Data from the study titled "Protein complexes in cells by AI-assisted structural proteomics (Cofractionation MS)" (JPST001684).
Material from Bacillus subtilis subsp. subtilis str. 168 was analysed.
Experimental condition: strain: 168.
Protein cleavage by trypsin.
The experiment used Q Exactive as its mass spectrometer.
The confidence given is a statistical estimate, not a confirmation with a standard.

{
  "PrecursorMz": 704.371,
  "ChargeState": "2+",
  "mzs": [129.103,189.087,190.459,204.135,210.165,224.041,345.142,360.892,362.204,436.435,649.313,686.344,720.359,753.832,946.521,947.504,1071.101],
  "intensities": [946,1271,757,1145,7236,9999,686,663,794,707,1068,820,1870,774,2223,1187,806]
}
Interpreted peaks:
ion	m/z
y10	946.52
y8	720.36
b2	189.09
y2	204.14
y7	649.31
y1-H2O	129.10
y4	362.20
b4-H2O	345.14
Proposed peptides:
#1 TSSSVLLAGETGTGK [highly likely]
Molecular formula: C58H102N16O24
Matched intensity: 30%
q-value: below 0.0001
Species: Bacillus subtilis
Observed mass: 1406.727 Da